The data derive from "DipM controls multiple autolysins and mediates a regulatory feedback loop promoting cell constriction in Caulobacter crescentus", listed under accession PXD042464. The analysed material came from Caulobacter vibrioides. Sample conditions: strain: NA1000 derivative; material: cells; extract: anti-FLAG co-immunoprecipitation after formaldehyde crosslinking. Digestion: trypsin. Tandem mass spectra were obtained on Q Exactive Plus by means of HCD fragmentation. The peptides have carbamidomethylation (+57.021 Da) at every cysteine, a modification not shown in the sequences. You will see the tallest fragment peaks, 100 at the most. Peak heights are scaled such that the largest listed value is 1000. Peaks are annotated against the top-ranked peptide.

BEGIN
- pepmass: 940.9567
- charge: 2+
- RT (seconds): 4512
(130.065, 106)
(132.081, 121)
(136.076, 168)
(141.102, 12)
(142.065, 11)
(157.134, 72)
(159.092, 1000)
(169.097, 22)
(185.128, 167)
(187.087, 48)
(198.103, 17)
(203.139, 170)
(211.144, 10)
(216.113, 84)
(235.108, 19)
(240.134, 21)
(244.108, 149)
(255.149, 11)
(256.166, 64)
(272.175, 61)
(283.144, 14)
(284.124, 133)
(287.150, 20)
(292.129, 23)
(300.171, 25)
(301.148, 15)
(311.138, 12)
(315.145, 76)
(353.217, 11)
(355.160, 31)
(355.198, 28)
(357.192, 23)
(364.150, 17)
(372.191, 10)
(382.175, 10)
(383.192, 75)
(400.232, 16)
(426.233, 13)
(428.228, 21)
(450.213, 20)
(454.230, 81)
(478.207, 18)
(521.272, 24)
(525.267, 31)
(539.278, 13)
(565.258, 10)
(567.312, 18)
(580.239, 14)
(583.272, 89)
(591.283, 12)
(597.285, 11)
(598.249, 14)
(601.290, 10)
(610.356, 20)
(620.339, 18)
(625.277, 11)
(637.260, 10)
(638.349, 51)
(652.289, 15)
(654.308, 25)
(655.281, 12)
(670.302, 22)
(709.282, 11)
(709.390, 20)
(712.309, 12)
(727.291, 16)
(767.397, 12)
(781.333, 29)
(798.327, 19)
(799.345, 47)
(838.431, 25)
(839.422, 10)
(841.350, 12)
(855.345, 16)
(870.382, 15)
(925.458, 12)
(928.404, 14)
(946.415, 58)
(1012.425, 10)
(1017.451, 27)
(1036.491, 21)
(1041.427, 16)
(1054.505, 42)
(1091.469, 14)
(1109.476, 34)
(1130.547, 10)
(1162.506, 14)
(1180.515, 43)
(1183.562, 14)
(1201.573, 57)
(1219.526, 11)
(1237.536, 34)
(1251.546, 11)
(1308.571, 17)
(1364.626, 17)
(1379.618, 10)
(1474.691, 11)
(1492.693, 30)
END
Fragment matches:
- 203.139: y2 +IA
- 185.128: b2 +AL
- 256.166: b3 +A
- 353.217: b4 +P
- 539.278: b6 +AD
- 638.349: b7 +V
- 709.390: b8 +A
- 838.431: b9 +E
- 925.458: b10 +S
- 1054.505: b11 +E
- 1201.573: b12 +F
- 1364.626: b13 +Y
- 1492.693: b15 +AG
- 428.228: y4-H2O
- 521.272: b6-H2O
- 620.339: b7-H2O
- 1036.491: b11-H2O
- 1183.562: b12-H2O
- 1474.691: b15-H2O
- 157.134: a2
- 610.356: a7
- 141.102: int(AP-CO)
- 169.097: int(AP)
- 216.113: int(GW-CO)
- 235.108: int(YA)
- 240.134: int(APA)
- 244.108: int(GW)
- 272.175: int(WI-CO)
- 283.144: int(FY-CO)
- 284.124: int(PAD)
- 292.129: int(YAG)
- 300.171: int(WI)
- 311.138: int(FY)
- 315.145: int(AGW)
- 355.160: int(APAD)
- 357.192: int(GWI)
- 364.150: int(SEF)
- 382.175: int(FYA)
- 383.192: int(PADV)
- 454.230: int(PADVA)
- 478.207: int(YAGW)
- 583.272: int(PADVAE)
- 136.076: immonium Y
- 159.092: immonium W
First choice: ALAPADVAESEFYAGWIA
ID confidence: 0.99
Alternatives: none
Modifications: none | Calculated monoisotopic mass: 1879.8992 Da | Explained intensity: 72% | Bonds covered: 13 of 17 | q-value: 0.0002 | Organism: Caulobacter vibrioides | Neutral mass: 1879.899 Da | Specificity: one end was not made by the enzyme